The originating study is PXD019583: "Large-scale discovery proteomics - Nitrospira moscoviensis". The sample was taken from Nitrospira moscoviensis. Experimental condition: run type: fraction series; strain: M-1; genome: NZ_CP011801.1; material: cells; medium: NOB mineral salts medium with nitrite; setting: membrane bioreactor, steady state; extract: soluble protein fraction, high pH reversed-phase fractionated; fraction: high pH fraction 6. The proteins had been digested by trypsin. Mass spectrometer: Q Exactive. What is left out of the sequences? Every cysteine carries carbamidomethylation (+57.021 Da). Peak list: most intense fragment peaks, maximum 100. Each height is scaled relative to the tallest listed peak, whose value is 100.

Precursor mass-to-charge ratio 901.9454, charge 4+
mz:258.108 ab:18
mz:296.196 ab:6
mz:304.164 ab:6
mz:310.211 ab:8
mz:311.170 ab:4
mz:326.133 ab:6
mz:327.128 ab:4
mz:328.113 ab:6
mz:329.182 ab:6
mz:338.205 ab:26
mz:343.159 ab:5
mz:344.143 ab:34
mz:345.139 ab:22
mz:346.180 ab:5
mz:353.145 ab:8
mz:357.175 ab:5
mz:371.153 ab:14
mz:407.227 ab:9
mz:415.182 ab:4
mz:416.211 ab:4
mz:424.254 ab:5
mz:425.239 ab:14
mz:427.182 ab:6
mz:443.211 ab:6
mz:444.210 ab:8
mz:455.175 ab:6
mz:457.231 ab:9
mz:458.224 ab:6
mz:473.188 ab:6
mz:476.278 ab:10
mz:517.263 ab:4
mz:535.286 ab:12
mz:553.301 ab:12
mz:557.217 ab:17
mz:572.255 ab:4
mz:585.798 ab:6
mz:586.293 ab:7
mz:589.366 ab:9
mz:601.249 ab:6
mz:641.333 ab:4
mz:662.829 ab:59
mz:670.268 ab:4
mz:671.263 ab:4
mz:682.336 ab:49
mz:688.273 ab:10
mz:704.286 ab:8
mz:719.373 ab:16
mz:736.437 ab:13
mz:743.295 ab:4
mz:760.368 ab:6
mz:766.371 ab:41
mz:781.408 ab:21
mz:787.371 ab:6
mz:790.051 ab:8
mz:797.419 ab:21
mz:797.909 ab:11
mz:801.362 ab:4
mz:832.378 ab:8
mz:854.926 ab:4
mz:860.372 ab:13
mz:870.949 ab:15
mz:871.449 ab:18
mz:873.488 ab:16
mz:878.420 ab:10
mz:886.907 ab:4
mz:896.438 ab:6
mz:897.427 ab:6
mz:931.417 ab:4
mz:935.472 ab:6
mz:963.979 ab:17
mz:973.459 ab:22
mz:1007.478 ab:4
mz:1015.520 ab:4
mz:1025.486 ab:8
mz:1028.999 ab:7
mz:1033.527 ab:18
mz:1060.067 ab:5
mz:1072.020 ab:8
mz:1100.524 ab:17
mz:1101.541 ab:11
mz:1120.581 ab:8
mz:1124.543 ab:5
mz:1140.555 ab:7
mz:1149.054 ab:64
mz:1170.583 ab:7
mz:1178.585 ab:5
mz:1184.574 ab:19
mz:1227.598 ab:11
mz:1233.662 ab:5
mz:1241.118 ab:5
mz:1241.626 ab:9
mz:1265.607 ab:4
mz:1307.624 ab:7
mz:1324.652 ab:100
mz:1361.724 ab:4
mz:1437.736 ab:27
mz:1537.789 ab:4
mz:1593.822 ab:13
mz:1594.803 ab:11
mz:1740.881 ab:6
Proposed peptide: (-17.03)-QLLSQEVDEVIAPGSEGEFGVLPGHCHFLSTLR 99%
Formula: C160H246N42O51S | Theoretical neutral mass: 3603.7668 Da | Error: -4.0 ppm | Intensity explained: 78% | Cleavages seen: 25 of 32 | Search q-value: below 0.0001 | Protein: ATP synthase epsilon chain (atpC, A0A0K2G708) | Stretches of unproven order: Q1-L3, S15-E16, G20-V21, S30-R33
Ions assigned: int QE at 258.11 | int FGV at 304.16 | a3+ at 310.21 | int LSQ-H2O at 311.17 | int EVD-H2O at 326.13 | int SQE-H2O at 327.13 | int LSQ at 329.18 | b3+ at 338.21 | int EVD at 344.14 | int SQE at 345.14 | int QEV at 357.18 | int PGSE at 371.15 | b4-H2O+ at 407.23 | b4+ at 425.24 | int VDEV at 443.21 | int SQEV at 444.21 | int LSQE at 458.22 | int EVDE at 473.19 | y4+ at 476.28 | y8++ at 517.26 | b5-H2O+ at 535.29 | b5+ at 553.30 | int PGSEGE at 557.22 | y9++ at 585.80 | y5+ at 589.37 | y11++ at 662.83 | b6+ at 682.34 | y12++ at 719.37 | y6+ at 736.44 | y21+++ at 766.37 | b7+ at 781.41 | y22+++ at 790.05 | y14++ at 797.42 | y15++ at 870.95 | y15++ iso1 at 871.45 | y7+ at 873.49 | b8-H2O+ at 878.42 | b8+ at 896.44 | y16++ at 935.47 | y17++ at 963.98 | b9-H2O+ at 1007.48 | y8-H2O+ at 1015.52 | b9+ at 1025.49 | y8+ at 1033.53 | y19++ at 1072.02 | y20++ at 1100.52 | b10+ at 1124.54 | y21-NH3++ at 1140.56 | y21++ at 1149.05 | y9+ at 1170.58 | y22++ at 1184.57 | y10+ at 1227.60 | y23++ at 1241.12 | y23++ iso1 at 1241.63 | y11-NH3+ at 1307.62 | y11+ at 1324.65 | y12+ at 1437.74 | y14+ at 1593.82 | y15+ at 1740.88